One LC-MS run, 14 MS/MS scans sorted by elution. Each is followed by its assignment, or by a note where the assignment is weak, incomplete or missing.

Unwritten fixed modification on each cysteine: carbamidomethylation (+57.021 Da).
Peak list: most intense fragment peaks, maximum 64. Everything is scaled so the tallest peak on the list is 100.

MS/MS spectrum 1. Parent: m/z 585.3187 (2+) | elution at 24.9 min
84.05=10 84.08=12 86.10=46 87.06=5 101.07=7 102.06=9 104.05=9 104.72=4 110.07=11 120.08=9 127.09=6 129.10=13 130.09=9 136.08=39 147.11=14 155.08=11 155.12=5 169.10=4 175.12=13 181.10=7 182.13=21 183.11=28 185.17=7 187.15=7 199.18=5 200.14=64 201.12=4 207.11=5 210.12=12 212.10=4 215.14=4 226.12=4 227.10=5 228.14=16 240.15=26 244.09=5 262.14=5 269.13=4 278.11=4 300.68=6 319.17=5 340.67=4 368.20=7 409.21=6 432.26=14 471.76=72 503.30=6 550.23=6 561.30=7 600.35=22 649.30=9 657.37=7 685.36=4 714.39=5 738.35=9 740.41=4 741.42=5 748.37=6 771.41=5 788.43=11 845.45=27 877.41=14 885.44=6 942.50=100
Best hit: unknown

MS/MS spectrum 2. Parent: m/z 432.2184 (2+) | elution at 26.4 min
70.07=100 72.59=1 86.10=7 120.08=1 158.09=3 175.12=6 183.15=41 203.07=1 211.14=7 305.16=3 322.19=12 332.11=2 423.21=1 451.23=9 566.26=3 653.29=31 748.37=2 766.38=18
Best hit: LPDESFR (0.40); PLDESFR (0.10); something unlisted (0.50)
Explained peaks for the leading candidate:
70.07=100(Imm-P) 72.59=1(?) 86.10=7(Imm-L/I) 120.08=1(Imm-F) 158.09=3(y1-NH3) 175.12=6(y1) 183.15=41(a2) 203.07=1(?) 211.14=7(b2) 305.16=3(y2-NH3) 322.19=12(y2) 332.11=2(DES internal) 423.21=1(parent-H2O^2) 451.23=9(?) 566.26=3(?) 653.29=31(y5) 748.37=2(?) 766.38=18(?)

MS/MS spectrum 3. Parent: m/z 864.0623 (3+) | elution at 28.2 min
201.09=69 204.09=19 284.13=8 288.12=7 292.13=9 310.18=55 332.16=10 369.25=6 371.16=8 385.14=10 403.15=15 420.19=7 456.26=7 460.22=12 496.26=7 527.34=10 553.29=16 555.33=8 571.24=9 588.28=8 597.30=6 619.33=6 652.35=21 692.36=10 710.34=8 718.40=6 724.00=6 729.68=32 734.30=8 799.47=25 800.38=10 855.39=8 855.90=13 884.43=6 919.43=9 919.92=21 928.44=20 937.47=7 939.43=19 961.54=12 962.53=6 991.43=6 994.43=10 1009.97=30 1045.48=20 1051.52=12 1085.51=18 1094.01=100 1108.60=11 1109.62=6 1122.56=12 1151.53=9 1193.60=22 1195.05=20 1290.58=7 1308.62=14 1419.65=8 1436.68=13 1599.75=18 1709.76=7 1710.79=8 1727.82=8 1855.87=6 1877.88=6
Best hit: not identified

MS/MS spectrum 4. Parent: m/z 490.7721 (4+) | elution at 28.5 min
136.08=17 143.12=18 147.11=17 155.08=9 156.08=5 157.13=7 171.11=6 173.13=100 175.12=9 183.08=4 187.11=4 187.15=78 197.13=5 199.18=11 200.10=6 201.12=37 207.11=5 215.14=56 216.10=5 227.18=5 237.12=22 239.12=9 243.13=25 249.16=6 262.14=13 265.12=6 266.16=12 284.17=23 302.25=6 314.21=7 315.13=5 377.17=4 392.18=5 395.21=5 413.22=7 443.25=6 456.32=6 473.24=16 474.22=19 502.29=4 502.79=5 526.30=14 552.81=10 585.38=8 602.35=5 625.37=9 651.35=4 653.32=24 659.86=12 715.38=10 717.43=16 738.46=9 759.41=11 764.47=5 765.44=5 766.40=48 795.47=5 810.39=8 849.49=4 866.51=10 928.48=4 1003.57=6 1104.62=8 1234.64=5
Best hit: not identified

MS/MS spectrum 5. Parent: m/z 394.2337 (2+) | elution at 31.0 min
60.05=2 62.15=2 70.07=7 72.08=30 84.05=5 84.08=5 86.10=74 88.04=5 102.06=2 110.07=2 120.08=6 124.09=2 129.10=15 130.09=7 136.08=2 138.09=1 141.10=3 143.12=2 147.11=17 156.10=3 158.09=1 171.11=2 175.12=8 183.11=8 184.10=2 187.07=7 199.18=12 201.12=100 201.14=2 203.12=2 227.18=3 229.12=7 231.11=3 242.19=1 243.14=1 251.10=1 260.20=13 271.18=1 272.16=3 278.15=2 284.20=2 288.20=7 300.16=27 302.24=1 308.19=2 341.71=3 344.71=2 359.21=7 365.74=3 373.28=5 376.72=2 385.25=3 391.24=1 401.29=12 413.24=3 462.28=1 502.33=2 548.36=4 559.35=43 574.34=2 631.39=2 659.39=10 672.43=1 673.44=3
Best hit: DLGELIK (0.95)
Explained peaks:
60.05=2(?) 62.15=2(?) 70.07=7(?) 72.08=30(?) 84.05=5(Imm-E-H2O) 84.08=5(Imm-K-NH3) 86.10=74(Imm-L/I) 88.04=5(a1) 102.06=2(Imm-E) 110.07=2(?) 120.08=6(?) 124.09=2(?) 129.10=15(y1-H2O) 130.09=7(y1-NH3) 136.08=2(?) 138.09=1(?) 141.10=3(?) 143.12=2(LG-CO internal) 147.11=17(y1) 156.10=3(?) 158.09=1(?) 171.11=2(LG internal) 175.12=8(?) 183.11=8(?) 184.10=2(?) 187.07=7(GE internal) 199.18=12(LI-CO internal) 201.12=100(a2) 201.14=2(?) 203.12=2(?) 227.18=3(LI internal) 229.12=7(b2) 231.11=3(?) 242.19=1(y2-H2O) 243.14=1(EL internal) 251.10=1(?) 260.20=13(y2) 271.18=1(?) 272.16=3(?) 278.15=2(?) 284.20=2(?) 288.20=7(?) 300.16=27(LGE internal) 302.24=1(?) 308.19=2(?) 341.71=3(?) 344.71=2(?) 359.21=7(?) 365.74=3(?) 373.28=5(y3) 376.72=2(?) 385.25=3(?) 391.24=1(?) 401.29=12(?) 413.24=3(LGEL internal) 462.28=1(?) 502.33=2(y4) 548.36=4(?) 559.35=43(y5) 574.34=2(?) 631.39=2(?) 659.39=10(?) 672.43=1(y6) 673.44=3(?)

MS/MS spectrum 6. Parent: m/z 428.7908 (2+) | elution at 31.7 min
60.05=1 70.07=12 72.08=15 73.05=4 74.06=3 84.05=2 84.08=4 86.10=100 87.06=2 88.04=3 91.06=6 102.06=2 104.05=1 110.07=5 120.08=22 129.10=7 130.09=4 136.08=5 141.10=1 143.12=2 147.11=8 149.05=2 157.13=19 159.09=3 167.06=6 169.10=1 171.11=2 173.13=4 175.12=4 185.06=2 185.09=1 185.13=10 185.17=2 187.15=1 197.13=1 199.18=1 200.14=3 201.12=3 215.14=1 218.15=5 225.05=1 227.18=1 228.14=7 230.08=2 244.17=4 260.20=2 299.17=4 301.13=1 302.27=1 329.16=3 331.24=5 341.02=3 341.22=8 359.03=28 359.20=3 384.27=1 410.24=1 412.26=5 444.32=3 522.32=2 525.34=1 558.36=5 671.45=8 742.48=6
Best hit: not identified

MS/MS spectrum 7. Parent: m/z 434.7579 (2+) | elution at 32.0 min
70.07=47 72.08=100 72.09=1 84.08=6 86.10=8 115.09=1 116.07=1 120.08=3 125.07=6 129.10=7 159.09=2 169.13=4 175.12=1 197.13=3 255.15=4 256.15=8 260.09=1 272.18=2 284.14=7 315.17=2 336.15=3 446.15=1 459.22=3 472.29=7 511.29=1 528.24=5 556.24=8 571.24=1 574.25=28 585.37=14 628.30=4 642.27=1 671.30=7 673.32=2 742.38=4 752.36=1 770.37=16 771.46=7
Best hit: PWISLPR (0.85); something unlisted (0.15)
Explained peaks:
70.07=47(Imm-P) 72.08=100(?) 72.09=1(?) 84.08=6(?) 86.10=8(Imm-L/I) 115.09=1(?) 116.07=1(?) 120.08=3(?) 125.07=6(?) 129.10=7(?) 159.09=2(Imm-W) 169.13=4(?) 175.12=1(y1) 197.13=3(?) 255.15=4(y2-NH3) 256.15=8(a2) 260.09=1(?) 272.18=2(y2) 284.14=7(b2) 315.17=2(?) 336.15=3(?) 446.15=1(?) 459.22=3(?) 472.29=7(y4) 511.29=1(?) 528.24=5(?) 556.24=8(?) 571.24=1(?) 574.25=28(?) 585.37=14(y5) 628.30=4(?) 642.27=1(?) 671.30=7(?) 673.32=2(?) 742.38=4(?) 752.36=1(?) 770.37=16(?) 771.46=7(y6)

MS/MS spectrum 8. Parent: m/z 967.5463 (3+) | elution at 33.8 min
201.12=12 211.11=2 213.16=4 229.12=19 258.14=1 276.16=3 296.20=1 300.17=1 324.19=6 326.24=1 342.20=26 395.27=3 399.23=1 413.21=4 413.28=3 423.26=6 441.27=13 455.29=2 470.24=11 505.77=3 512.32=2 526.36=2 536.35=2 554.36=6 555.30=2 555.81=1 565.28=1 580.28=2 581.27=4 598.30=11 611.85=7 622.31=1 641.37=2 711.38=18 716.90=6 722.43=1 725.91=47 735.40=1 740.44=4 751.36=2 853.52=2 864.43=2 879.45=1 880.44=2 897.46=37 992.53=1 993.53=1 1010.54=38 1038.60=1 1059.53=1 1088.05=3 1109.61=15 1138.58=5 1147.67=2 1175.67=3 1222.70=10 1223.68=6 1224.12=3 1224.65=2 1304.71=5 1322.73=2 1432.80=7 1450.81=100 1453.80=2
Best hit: no reliable match

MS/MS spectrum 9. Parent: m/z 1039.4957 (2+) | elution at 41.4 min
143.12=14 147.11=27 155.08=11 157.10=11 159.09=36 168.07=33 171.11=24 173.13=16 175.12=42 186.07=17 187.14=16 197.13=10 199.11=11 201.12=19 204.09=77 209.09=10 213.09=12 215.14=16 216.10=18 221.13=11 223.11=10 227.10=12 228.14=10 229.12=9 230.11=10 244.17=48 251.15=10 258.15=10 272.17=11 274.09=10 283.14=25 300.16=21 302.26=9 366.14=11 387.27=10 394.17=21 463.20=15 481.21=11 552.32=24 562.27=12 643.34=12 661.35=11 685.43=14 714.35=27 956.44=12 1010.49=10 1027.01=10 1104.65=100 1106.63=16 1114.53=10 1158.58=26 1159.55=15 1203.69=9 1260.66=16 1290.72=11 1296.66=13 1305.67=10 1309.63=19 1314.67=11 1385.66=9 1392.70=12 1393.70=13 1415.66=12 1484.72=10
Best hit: unknown

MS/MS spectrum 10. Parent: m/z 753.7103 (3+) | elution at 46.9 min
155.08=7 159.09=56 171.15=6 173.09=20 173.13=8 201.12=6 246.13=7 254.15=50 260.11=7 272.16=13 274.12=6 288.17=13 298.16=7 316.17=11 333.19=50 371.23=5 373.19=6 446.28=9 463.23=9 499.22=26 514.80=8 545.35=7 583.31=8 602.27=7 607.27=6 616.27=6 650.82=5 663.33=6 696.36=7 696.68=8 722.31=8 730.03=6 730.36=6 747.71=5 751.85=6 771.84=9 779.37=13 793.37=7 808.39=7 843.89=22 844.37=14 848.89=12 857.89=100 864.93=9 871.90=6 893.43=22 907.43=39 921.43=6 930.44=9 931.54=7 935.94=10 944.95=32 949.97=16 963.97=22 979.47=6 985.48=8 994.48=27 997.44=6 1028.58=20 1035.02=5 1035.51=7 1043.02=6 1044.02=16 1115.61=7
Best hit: no peptide assigned

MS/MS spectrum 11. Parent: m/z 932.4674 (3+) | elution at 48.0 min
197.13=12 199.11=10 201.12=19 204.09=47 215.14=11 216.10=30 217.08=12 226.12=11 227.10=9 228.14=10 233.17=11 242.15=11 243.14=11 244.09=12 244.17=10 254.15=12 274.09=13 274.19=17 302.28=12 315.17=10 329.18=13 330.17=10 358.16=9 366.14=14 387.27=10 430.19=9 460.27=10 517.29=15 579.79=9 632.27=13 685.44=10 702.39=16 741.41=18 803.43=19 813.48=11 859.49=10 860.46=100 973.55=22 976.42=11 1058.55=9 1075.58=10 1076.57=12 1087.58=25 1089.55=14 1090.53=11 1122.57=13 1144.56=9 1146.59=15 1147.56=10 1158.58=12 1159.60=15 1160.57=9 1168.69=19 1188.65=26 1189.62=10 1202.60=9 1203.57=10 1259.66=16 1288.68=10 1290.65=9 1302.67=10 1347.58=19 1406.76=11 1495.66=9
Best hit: MGSENLSEQLEEFLTNIGTSVQNVR (0.90)
Explained peaks:
197.13=12(?) 199.11=10(?) 201.12=19(?) 204.09=47(?) 215.14=11(?) 216.10=30(?) 217.08=12(?) 226.12=11(?) 227.10=9(?) 228.14=10(?) 233.17=11(?) 242.15=11(?) 243.14=11(?) 244.09=12(?) 244.17=10(?) 254.15=12(?) 274.09=13(?) 274.19=17(y2) 302.28=12(?) 315.17=10(NLS internal) 329.18=13(LTN internal) 330.17=10(LSE internal) 358.16=9(?) 366.14=14(?) 387.27=10(?) 430.19=9(?) 460.27=10(?) 517.29=15(?) 579.79=9(?) 632.27=13(b6) 685.44=10(?) 702.39=16(y6) 741.41=18(?) 803.43=19(y7) 813.48=11(?) 859.49=10(?) 860.46=100(y8) 973.55=22(y9) 976.42=11(b9) 1058.55=9(?) 1075.58=10(?) 1076.57=12(?) 1087.58=25(y10) 1089.55=14(?) 1090.53=11(?) 1122.57=13(?) 1144.56=9(?) 1146.59=15(?) 1147.56=10(?) 1158.58=12(?) 1159.60=15(?) 1160.57=9(?) 1168.69=19(?) 1188.65=26(y11) 1189.62=10(?) 1202.60=9(?) 1203.57=10(?) 1259.66=16(?) 1288.68=10(?) 1290.65=9(?) 1302.67=10(?) 1347.58=19(b12) 1406.76=11(?) 1495.66=9(?)

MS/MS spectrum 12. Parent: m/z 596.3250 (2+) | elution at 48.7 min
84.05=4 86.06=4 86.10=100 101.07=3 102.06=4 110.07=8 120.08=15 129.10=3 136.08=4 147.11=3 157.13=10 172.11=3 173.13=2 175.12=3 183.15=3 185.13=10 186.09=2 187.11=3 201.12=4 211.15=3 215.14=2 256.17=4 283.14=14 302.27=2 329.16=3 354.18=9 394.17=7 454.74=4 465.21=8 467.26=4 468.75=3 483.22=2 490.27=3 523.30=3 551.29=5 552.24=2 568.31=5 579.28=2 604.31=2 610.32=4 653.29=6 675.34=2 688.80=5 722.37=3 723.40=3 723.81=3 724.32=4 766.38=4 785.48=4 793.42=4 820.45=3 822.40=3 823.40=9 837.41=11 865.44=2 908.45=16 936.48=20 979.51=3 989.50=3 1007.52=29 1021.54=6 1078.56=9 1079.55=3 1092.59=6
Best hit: no peptide assigned

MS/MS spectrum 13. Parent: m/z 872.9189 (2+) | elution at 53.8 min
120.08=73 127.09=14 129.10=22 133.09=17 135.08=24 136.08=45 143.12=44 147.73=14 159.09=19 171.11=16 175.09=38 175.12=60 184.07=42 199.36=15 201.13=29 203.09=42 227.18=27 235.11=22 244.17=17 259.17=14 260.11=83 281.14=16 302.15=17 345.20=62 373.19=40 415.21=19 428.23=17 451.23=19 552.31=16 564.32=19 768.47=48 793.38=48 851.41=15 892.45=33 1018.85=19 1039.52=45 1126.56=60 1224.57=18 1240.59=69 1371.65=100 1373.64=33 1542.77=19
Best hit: no reliable match

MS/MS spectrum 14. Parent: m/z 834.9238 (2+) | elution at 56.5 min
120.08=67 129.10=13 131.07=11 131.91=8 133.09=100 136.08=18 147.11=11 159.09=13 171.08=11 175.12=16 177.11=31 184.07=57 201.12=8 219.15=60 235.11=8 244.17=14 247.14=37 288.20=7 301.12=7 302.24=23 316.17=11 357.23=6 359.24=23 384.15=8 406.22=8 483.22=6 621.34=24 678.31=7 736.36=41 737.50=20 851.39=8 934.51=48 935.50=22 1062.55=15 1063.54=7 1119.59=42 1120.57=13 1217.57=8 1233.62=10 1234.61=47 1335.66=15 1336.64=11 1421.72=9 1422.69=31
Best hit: no reliable match

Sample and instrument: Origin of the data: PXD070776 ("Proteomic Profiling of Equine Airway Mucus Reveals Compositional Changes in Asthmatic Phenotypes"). Material from Equus caballus was analysed. Experimental condition: material: airway mucus from bronchoalveolar lavage fluid; extract: Alcian Blue precipitated mucus pellet, FASP tryptic digest. Protease: trypsin. Run on Q Exactive HF, fragmented with HCD.